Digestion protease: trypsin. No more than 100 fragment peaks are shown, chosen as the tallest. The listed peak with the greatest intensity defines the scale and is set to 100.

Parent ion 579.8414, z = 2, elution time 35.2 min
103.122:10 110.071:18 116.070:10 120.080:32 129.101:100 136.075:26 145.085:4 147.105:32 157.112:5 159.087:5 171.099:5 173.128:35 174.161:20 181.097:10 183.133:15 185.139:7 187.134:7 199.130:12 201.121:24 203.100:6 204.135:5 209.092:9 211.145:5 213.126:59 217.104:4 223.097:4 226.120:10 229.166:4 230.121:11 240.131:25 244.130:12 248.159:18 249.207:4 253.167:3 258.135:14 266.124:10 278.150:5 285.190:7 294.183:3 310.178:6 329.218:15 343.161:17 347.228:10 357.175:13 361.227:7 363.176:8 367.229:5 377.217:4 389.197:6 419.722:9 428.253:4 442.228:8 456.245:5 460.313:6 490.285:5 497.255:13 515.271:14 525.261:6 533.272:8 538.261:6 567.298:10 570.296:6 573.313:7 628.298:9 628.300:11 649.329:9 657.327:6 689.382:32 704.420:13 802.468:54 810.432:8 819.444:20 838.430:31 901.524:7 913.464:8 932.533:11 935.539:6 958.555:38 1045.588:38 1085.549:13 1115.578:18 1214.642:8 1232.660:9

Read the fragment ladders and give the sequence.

A precursor at m/z 579.8414 with charge 2+ means a neutral mass of 1157.668 Da.

Reading from the C-terminal end, the y series starts at water plus a proton (19.018):
y2 248.159: +229.141 = possibly K + T (order not shown)
y3 347.228: +99.069 = V
y4 460.313: +113.085 = L/I
y6 689.382: +229.069 = possibly D + N (order not shown)
y7 802.468: +113.086 = L/I
y8 901.524: +99.056 = V
y9 958.555: +57.031 = G
y10 1045.588: +87.033 = S
What remains between the final y ion and the whole peptide (MH+)? 113.09 = L/I

That gives LSGVL(229.069 Da)LV(229.141 Da); these steps do not settle the rest. Mass does not tell L from I, so L stands for either.

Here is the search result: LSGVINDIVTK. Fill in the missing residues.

- ND: calculated 229.070, observed 229.069
- TK: calculated 229.143, observed 229.141
Calculated mass 1157.666 Da; observed 1157.668 Da.

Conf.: 99%
Fragment ions: 248.159 is y2, 347.228 is y3, 460.313 is y4, 689.382 is y6, 802.468 is y7, 901.524 is y8, 958.555 is y9, 1045.588 is y10, 201.121 is b2, 129.101 is y1-H2O, 329.218 is y3-H2O, 240.131 is b3-H2O, 173.128 is a2, 226.120 is int SGV-H2O, 244.130 is int SGV, 343.161 is int IND, 442.228 is int VIND, 456.245 is int INDI